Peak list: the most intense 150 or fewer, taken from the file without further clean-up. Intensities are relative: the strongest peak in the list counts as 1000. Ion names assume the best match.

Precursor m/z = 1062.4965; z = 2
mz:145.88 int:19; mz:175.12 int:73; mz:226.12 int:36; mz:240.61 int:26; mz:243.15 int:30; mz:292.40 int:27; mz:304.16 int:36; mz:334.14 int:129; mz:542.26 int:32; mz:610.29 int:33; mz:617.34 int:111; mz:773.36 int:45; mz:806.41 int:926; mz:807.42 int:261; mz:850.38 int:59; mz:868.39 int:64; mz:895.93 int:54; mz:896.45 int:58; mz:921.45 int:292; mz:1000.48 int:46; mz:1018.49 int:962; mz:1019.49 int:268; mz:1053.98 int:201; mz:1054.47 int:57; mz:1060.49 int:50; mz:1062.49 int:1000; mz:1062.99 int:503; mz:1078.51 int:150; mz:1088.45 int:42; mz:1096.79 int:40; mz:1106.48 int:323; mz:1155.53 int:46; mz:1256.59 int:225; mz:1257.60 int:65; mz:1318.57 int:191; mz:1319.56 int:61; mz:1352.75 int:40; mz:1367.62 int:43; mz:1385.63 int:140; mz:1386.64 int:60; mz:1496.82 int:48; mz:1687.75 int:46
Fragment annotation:
175.12 y1
304.16 y2
806.41 y7
921.45 y8
1018.49 y9
1155.53 y10
1256.59 y11
1385.63 y12
895.93 y15 2+
334.14 b3
868.39 b7
1106.48 b9
1318.57 b11
1000.48 y9-H2O
1367.62 y12-H2O
850.38 b7-H2O
1053.98 parent-NH3 2+
1062.49 parent 2+
243.15 int(NK)
807.42 y7 13C
1019.49 y9 13C
1054.47 parent-NH3 2+ 13C
1062.99 parent 2+ 13C
1257.60 y11 13C
1319.56 b11 13C
1386.64 y12 13C
Putative peptide: FADYNKETHPN[Deamidated]GFLANER
Estimated confidence: 0.90
Molecular formula: C94H134N26O31 | Mass error: +3.6 ppm | Intensity explained: 88% | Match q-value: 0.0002

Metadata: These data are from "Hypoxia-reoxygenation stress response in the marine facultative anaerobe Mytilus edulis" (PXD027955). Source organism: Mytilus edulis. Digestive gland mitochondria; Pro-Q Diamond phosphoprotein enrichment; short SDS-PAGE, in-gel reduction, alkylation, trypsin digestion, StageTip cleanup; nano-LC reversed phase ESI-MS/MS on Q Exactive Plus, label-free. The sample: material: digestive gland mitochondria; extract: phosphoprotein enrichment; treatment: hypoxia-reoxygenation (10 min anoxia, 15 min reoxygenation). Proteins were cut into peptides with trypsin.